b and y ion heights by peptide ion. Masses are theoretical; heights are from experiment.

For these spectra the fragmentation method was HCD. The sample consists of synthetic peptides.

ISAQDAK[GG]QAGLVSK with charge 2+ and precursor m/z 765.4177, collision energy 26
147.113 ... 22 <y1> / 201.123 ... 13 <b2> / 234.145 ... 100 <y2> /
333.213 ... 40 <y3> / 400.219 ... 13 <b4> / 446.297 ... 13 <y4> /
503.319 ... 46 <y5> / 515.246 ... 15 <b5> / 574.356 ... 41 <y6> /
599.315 ... 11 <b11^2> / 629.841 ... 29 <y11^2> / 665.360 ... 86 <y12^2> /
702.414 ... 41 <y7> / 708.876 ... 95 <y13^2> / 828.421 ... 21 <b7> /
944.552 ... 36 <y8> / 956.480 ... 18 <b8> / 1015.589 ... 46 <y9> /
1027.517 ... 16 <b9> / 1130.616 ... 75 <y10> / 1197.622 ... 24 <b11> /
1258.675 ... 17 <y11> / 1296.691 ... 42 <b12> / 1329.712 ... 12 <y12>

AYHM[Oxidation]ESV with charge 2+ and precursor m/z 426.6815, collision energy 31
118.086 ... 85 <y1> / 205.118 ... 47 <y2> / 368.142 ... 26 <b6^2> /
372.167 ... 100 <b3> / 519.202 ... 24 <b4> / 648.245 ... 49 <b5> /
735.277 ... 24 <b6> / 781.319 ... 19 <y6>

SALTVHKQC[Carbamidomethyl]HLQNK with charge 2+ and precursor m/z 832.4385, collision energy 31
261.156 ... 37 <y2> / 272.160 ... 37 <b3> / 373.208 ... 40 <b4> /
389.214 ... 30 <y3> / 502.298 ... 30 <y4> / 596.804 ... 46 <y9^2> /
609.336 ... 26 <b6> / 638.335 ... 24 <b11^2> / 646.338 ... 23 <y10^2> /
696.862 ... 31 <y11^2> / 702.364 ... 53 <b12^2> / 759.386 ... 34 <b13^2> /
799.388 ... 41 <y6> / 865.489 ... 24 <b8> / 927.447 ... 36 <y7> /
1055.542 ... 61 <y8> / 1162.579 ... 24 <b10> / 1192.600 ... 100 <y9> /
1275.663 ... 49 <b11> / 1291.669 ... 22 <y10>

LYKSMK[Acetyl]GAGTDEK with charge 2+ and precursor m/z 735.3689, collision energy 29
147.113 ... 10 <y1> / 276.155 ... 30 <y2> / 277.155 ... 11 <b2> /
391.182 ... 4 <y3> / 405.250 ... 4 <b3> / 492.282 ... 6 <b4> /
549.251 ... 16 <y5> / 597.295 ... 100 <y11^2> / 597.795 ... 11 <b11^2> /
620.289 ... 5 <y6> / 623.322 ... 4 <b5> / 677.310 ... 38 <y7> /
678.827 ... 30 <y12^2> / 793.428 ... 11 <b6> / 847.416 ... 21 <y8> /
921.486 ... 5 <b8> / 978.456 ... 26 <y9> / 1065.488 ... 96 <y10> /
1193.583 ... 30 <y11> / 1194.582 ... 28 <b11>

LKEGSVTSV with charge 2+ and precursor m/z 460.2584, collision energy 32
118.086 ... 55 <y1> / 205.118 ... 100 <y2> / 242.186 ... 14 <b2> /
258.145 ... 5 <b5^2> / 306.166 ... 7 <y3> / 358.203 ... 4 <b7^2> /
371.229 ... 10 <b3> / 401.719 ... 4 <b8^2> / 515.282 ... 5 <b5> /
614.351 ... 15 <b6> / 715.398 ... 16 <b7> / 802.430 ... 10 <b8> /
806.425 ... 11 <y8>

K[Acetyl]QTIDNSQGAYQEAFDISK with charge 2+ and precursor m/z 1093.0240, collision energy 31
147.113 ... 11 <y1> / 234.145 ... 40 <y2> / 299.171 ... 100 <b2> /
347.229 ... 9 <y3> / 400.219 ... 68 <b3> / 462.256 ... 16 <y4> /
609.324 ... 35 <y5> / 628.330 ... 9 <b5> / 680.361 ... 36 <y6> /
809.404 ... 32 <y7> / 937.463 ... 15 <y8> / 1100.526 ... 29 <y9> /
1171.563 ... 11 <y10> / 1228.584 ... 45 <y11> / 1443.675 ... 12 <y13> /
1557.718 ... 17 <y14> / 1672.745 ... 14 <y15>

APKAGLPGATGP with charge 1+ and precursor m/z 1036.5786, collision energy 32
116.071 ... 3 <y1> / 169.097 ... 4 <b2> / 173.092 ... 2 <y2> /
274.140 ... 7 <y3> / 297.192 ... 5 <b3> / 368.229 ... 7 <b4> /
402.198 ... 3 <y5> / 425.251 ... 7 <b5> / 499.251 ... 100 <y6> /
538.335 ... 65 <b6> / 612.335 ... 6 <y7> / 635.388 ... 4 <b7> /
692.409 ... 6 <b8> / 740.394 ... 2 <y9> / 763.446 ... 13 <b9> /
864.494 ... 11 <b10> / 868.489 ... 5 <y10> / 921.515 ... 7 <b11> /
965.541 ... 2 <y11>

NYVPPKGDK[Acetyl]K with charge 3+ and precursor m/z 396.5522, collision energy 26
147.113 ... 3 <y1> / 278.114 ... 5 <b2> / 309.184 ... 1 <y5^2> /
317.218 ... 16 <y2> / 357.711 ... 13 <y6^2> / 377.182 ... 2 <b3> /
406.237 ... 100 <y7^2> / 455.771 ... 7 <y8^2> / 489.267 ... 6 <y4> /
617.362 ... 3 <y5> / 714.414 ... 17 <y6> / 811.467 ... 6 <y7>

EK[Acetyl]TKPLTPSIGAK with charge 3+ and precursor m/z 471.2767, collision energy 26
147.113 ... 4 <y1> / 275.171 ... 5 <y3> / 286.674 ... 35 <y6^2> /
313.679 ... 2 <b5^2> / 337.198 ... 5 <y7^2> / 370.221 ... 4 <b6^2> /
388.255 ... 5 <y4> / 420.745 ... 10 <b7^2> / 442.266 ... 6 <y9^2> /
475.287 ... 10 <y5> / 529.298 ... 9 <b4> / 569.329 ... 2 <b10^2> /
572.340 ... 100 <y6> / 626.351 ... 3 <b5> / 673.388 ... 26 <y7> /
739.435 ... 8 <b6> / 786.472 ... 3 <y8> / 840.483 ... 3 <b7> /
883.525 ... 3 <y9>

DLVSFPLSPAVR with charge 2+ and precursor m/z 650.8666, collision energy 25
229.118 ... 29 <b2> / 328.187 ... 17 <b3> / 370.227 ... 10 <y7^2> /
415.219 ... 9 <b4> / 442.277 ... 5 <y4> / 443.761 ... 9 <y8^2> /
529.309 ... 4 <y5> / 536.811 ... 5 <y10^2> / 562.287 ... 4 <b5> /
642.393 ... 4 <y6> / 739.446 ... 100 <y7> / 886.515 ... 16 <y8> /
973.547 ... 40 <y9> / 1072.615 ... 4 <y10>

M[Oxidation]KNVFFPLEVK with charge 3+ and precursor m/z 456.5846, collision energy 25
147.113 ... 2 <y1> / 245.128 ... 1 <b4^2> / 246.181 ... 7 <y2> /
276.138 ... 2 <b2> / 293.184 ... 46 <y5^2> / 318.662 ... 8 <b5^2> /
366.718 ... 10 <y6^2> / 375.224 ... 5 <y3> / 390.181 ... 3 <b3> /
392.197 ... 3 <b6^2> / 440.252 ... 2 <y7^2> / 488.308 ... 8 <y4> /
489.249 ... 22 <b4> / 585.361 ... 100 <y5> / 636.317 ... 42 <b5> /
732.429 ... 24 <y6> / 783.386 ... 6 <b6> / 879.497 ... 1 <y7>

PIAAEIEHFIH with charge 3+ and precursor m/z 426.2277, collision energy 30
156.077 ... 100 <y1> / 211.144 ... 99 <b2> / 269.161 ... 20 <y2> /
277.148 ... 17 <y4^2> / 282.181 ... 12 <b3> / 341.669 ... 3 <y5^2> /
353.218 ... 9 <b4> / 398.211 ... 29 <y6^2> / 416.229 ... 21 <y3> /
431.227 ... 10 <b8^2> / 462.732 ... 21 <y7^2> / 482.261 ... 23 <b5> /
498.251 ... 36 <y8^2> / 504.761 ... 4 <b9^2> / 533.769 ... 51 <y9^2> /
553.288 ... 34 <y4> / 590.311 ... 9 <y10^2> / 682.331 ... 31 <y5> /
724.388 ... 5 <b7> / 795.415 ... 26 <y6> / 924.457 ... 19 <y7> /
995.495 ... 13 <y8> / 1066.532 ... 5 <y9>

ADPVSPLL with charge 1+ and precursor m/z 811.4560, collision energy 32
187.071 ... 2 <b2> / 245.186 ... 17 <y2> / 284.124 ... 24 <b3> /
342.239 ... 100 <y3> / 383.193 ... 12 <b4> / 429.271 ... 46 <y4> /
470.225 ... 27 <b5> / 567.277 ... 3 <b6> / 625.392 ... 24 <y6> /
680.361 ... 6 <b7>